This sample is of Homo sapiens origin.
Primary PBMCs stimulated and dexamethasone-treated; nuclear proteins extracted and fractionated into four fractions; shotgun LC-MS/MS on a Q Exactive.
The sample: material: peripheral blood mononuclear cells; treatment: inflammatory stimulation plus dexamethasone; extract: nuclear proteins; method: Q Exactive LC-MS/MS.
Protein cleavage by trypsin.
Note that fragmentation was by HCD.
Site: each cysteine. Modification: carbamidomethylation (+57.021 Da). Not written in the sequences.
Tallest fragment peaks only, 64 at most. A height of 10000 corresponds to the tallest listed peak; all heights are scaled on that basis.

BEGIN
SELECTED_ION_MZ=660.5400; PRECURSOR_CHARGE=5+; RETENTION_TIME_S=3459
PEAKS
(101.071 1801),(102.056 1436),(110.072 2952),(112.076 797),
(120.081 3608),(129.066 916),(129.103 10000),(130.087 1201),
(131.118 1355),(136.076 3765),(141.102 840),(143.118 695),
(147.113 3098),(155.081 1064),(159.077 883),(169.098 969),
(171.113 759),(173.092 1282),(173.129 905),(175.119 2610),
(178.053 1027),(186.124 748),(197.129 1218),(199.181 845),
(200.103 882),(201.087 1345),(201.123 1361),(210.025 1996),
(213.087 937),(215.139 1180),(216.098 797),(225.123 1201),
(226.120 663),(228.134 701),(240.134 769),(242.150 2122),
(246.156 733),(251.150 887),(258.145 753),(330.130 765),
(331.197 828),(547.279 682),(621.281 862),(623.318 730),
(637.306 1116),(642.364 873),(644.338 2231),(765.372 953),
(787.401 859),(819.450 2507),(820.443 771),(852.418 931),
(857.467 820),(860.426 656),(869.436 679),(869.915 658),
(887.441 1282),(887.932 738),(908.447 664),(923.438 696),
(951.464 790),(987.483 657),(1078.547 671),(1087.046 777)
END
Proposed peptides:
- LQAEEVAQQKSLAQAEAEKQKEEAEREAR as its M+1 isotope	0.90
Modified residues: none; Backbone bonds with an ion: 10 of 28; From protein: Plectin (PLEC, Q15149); Position in protein: 1783-1811; Organism: Homo sapiens; Neutral mass: 3297.664 Da (M+1 peak); Stretches of unproven order: L1-Q2, A3-Q8, Q9-K10, S11-A13, A15-E16, A17-K19, Q20-E22, E23-E27
Peak assignments: 175.119 is y1; 242.150 is b2; 101.071 is imm. Q; 102.056 is imm. E; 887.441 is y15++; 225.123 is b2-NH3; 852.418 is b8-NH3; 787.401 is y13++; 951.464 is y16++; 1087.046 is y19++; 246.156 is y2; 623.318 is y10++; 869.436 is b8; 860.426 is y7